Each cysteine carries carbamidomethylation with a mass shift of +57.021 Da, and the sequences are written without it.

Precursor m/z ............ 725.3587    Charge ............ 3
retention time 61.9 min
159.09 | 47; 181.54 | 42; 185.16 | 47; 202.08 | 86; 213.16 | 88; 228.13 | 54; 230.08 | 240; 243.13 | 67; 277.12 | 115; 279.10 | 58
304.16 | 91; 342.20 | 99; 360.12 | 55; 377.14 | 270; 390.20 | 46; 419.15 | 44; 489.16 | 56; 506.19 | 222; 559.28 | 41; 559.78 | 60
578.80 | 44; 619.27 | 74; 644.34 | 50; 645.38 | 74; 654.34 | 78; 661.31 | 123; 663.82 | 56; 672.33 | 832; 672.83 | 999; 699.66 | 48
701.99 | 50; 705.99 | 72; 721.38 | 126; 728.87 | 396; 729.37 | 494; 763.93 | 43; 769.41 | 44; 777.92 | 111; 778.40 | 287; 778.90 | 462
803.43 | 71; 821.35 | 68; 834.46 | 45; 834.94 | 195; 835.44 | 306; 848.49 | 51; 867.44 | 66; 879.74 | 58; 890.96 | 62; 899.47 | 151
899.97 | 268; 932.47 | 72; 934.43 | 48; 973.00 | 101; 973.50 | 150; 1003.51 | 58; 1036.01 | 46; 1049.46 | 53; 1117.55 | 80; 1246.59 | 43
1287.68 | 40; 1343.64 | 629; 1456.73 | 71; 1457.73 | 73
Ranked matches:
- NDFEIVLPENAEKELEER, probability 99%
Modifications: none
Calculated monoisotopic mass: 2173.0539 Da
Share of listed intensity explained: 81%
Cleavages seen: 12 of 17
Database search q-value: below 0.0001
Protein match: Cell division cycle 5-like protein (CDC5L, Q99459)
Neutral mass: 2173.054 Da
Order taken from the database: N1-D2, K13-E16, E17-R18
Peak assignments: 304.16 -> y2; 803.43 -> y6; 932.47 -> y7; 1003.51 -> y8; 1117.55 -> y9; 559.28 -> y9++; 1246.59 -> y10; 1343.64 -> y11; 672.33 -> y11++; 1456.73 -> y12; 728.87 -> y12++; 778.40 -> y13++; 834.94 -> y14++; 899.47 -> y15++; 973.00 -> y16++; 230.08 -> b2; 377.14 -> b3; 506.19 -> b4; 619.27 -> b5; 663.82 -> y11-NH3++; 360.12 -> b3-NH3; 489.16 -> b4-NH3; 202.08 -> a2; 185.16 -> internal-IV-CO; 213.16 -> internal-IV; 243.13 -> internal-EI; 277.12 -> internal-FE; 342.20 -> internal-EIV; 390.20 -> internal-FEI; 672.83 -> y11++ isotope; 729.37 -> y12++ isotope; 778.90 -> y13++ isotope; 835.44 -> y14++ isotope; 899.97 -> y15++ isotope; 973.50 -> y16++ isotope; 1457.73 -> y12 isotope
Probable co-eluting peptide: QVASHVGLHSASIPGILALDLCPSDTNK/4 at m/z 725.88, with 228.13 -> b2; 661.31 -> y6; 821.35 -> y7; 934.43 -> y8; 1049.46 -> y9; 1287.68 -> b13

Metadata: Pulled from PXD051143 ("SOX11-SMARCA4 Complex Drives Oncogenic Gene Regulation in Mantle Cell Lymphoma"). The sample was sourced from Homo sapiens. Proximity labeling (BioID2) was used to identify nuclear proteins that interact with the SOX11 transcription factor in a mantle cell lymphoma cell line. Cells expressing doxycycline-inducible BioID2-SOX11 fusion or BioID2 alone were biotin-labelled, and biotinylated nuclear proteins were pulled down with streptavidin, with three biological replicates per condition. Sample details: strain: JVM2; material: nuclear protein extract; genotype: BioID2 only (control); treatment: doxycycline 0.1 ug/mL and biotin 50 uM; time: 24 h; extract: streptavidin pull-down of biotinylated proteins. Peptides were generated by digestion with trypsin. Instrument = Orbitrap Fusion Lumos; fragmentation = HCD.